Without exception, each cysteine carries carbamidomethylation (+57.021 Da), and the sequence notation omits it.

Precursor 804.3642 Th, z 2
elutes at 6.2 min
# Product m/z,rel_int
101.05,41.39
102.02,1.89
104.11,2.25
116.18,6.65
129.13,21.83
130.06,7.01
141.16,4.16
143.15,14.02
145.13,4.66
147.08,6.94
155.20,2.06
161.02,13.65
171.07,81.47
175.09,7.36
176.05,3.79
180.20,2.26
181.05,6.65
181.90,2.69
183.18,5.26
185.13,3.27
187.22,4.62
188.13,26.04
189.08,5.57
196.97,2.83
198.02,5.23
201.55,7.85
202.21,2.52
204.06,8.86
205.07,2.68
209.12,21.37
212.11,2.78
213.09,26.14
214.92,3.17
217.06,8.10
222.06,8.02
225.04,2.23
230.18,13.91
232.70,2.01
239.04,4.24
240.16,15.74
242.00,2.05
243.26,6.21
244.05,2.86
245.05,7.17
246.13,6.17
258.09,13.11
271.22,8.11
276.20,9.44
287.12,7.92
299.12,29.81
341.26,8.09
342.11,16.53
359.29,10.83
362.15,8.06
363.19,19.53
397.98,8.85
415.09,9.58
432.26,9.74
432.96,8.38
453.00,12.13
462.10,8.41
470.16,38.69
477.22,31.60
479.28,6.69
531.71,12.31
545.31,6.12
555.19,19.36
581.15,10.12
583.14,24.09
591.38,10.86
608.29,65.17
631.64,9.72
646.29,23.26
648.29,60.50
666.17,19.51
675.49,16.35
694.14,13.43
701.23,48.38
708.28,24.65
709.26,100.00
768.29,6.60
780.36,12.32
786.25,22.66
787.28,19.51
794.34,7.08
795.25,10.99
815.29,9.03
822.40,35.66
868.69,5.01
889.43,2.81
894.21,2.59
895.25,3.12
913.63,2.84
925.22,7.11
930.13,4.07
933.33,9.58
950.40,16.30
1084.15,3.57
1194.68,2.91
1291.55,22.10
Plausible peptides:
  STQPDEQLTMNSEK 0.99
PTMs: none
Calculated monoisotopic mass: 1606.7145 Da
Matched intensity: 39%
Neutral mass: 1606.714 Da
Residues the ladder does not order: S1-T2, P4-E6
Assignments: 147.08 (y1 +K), 276.20 (y2 +E), 363.19 (y3 +S), 477.22 (y4 +N), 608.29 (y5 +M), 709.26 (y6 +T), 822.40 (y7 +L), 950.40 (y8 +Q), 1291.55 (y11 +PDE), 646.29 (y11++), 189.08 (b2 +ST), 786.25 (b7), 129.13 (y1-H2O), 258.09 (y2-H2O), 171.07 (b2-H2O), 299.12 (b3-H2O), 768.29 (b7-H2O), 161.02 (a2), 795.25 (precursor-H2O++), 104.11 (imm M)

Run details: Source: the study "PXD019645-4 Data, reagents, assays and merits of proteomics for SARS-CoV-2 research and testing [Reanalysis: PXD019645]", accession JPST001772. Enzyme: trypsin. MS used: Orbitrap Fusion Lumos. Fragments were measured at unit resolution, so match them within 0.5 m/z.